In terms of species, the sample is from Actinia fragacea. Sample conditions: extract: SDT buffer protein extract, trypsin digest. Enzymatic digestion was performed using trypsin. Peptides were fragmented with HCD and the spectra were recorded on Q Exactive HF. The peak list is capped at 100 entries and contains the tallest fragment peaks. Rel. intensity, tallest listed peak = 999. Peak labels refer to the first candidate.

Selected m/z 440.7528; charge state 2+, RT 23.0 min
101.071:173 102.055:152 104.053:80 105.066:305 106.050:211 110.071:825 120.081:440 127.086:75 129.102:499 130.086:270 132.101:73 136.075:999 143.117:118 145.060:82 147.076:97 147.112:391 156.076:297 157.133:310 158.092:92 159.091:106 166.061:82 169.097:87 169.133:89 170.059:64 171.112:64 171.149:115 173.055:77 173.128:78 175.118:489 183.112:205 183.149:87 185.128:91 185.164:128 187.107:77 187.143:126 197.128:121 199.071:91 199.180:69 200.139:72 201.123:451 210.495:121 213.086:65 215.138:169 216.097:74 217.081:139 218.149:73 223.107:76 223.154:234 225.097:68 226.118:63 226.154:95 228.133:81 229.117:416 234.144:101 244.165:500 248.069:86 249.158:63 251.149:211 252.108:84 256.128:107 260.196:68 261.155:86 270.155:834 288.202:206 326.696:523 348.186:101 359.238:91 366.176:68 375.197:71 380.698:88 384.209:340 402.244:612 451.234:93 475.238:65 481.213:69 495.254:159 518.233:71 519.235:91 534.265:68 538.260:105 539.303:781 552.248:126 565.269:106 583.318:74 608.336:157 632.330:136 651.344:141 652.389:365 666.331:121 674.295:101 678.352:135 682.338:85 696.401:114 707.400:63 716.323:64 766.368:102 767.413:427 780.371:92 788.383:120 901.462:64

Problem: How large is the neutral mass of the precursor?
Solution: By the relation M = (m/z − 1.00728) × 2, M is 879.491 Da.

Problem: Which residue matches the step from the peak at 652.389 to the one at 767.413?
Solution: Gap of 115.024 observed, consistent with residue mass 115.027 for aspartate (D).

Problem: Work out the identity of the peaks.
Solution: 175.118 = y1; 288.202 = y2; 402.244 = y3; 539.303 = y4; 270.155 = y4++; 652.389 = y5; 326.696 = y5++; 767.413 = y6; 384.209 = y6++; 229.117 = b2; 158.092 = y1-NH3; 201.123 = a2; 366.176 = internal-DLH; 110.071 = immonium H

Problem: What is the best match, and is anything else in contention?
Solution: LDLHNIR
Chance of being right: 0.99
Next best: none found

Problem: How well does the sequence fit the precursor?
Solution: The calculated m/z equals 440.7536; accordingly, the error equals -1.8 ppm.

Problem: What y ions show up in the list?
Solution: y1, y2, y3, y4, y5 and y6.

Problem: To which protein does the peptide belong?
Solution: Aspartate--tRNA ligase, cytoplasmic (LOC116299569, A0A6P8IAA1, Actinia tenebrosa), residues 555 to 561.

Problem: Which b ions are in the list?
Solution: b2.